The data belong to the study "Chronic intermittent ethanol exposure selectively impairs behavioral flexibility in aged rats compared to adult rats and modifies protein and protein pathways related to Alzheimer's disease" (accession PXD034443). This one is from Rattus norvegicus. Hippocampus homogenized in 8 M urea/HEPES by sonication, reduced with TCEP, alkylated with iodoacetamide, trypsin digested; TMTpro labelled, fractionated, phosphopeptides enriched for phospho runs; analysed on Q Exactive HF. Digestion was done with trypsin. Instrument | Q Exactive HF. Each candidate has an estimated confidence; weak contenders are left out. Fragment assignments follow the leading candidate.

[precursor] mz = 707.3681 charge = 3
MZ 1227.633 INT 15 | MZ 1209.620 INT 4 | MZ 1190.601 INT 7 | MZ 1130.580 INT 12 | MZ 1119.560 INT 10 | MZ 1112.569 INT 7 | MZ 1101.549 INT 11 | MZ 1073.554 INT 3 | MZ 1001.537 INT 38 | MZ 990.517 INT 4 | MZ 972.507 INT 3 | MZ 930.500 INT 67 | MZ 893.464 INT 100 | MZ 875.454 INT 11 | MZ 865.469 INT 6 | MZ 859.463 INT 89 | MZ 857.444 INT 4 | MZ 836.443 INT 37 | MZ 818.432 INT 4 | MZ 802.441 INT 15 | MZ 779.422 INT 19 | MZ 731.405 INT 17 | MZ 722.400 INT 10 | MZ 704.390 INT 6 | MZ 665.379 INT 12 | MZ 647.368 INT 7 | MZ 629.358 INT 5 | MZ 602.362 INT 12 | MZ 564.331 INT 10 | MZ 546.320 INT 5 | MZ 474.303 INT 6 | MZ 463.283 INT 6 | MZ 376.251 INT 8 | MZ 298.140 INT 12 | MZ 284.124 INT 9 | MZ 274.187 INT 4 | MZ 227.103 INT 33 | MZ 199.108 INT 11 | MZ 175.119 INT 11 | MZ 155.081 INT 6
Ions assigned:
* 175.119 = y(1) +R
* 274.187 = y(2) +V
* 474.303 = y(4) +SL
* 602.362 = y(5) +Q
* 731.405 = y(6) +E
* 802.441 = y(7) +A
* 859.463 = y(8) +G
* 930.500 = y(9) +A
* 1001.537 = y(10) +A
* 1130.580 = y(11) +E
* 1227.633 = y(12) +P
* 376.251 = b(1) +[TMTpro]-A
* 463.283 = b(2) +S
* 564.331 = b(3) +T
* 665.379 = b(4) +T
* 722.400 = b(5) +G
* 779.422 = b(6) +G
* 836.443 = b(7) +G
* 893.464 = b(8) +G
* 990.517 = b(9) +P
* 1119.560 = b(10) +E
* 1190.601 = b(11) +A
* 1112.569 = y(11)-H2O
* 1209.620 = y(12)-H2O
* 546.320 = b(3)-H2O
* 647.368 = b(4)-H2O
* 704.390 = b(5)-H2O
* 818.432 = b(7)-H2O
* 875.454 = b(8)-H2O
* 972.507 = b(9)-H2O
* 1101.549 = b(10)-H2O
* 865.469 = a(8)
* 155.081 = int(GP)
* 199.108 = int(PE-CO)
* 227.103 = int(PE)
* 284.124 = int(GPE)
* 298.140 = int(PEA)
Peptide matches:
#1 [TMTpro]-ASTTGGGGPEAAGAEQSLVR (confidence 0.99)
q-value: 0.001
Protein's organism: Rattus norvegicus
Precursor neutral mass: 2119.082 Da
Peptide ends: one end was not made by the enzyme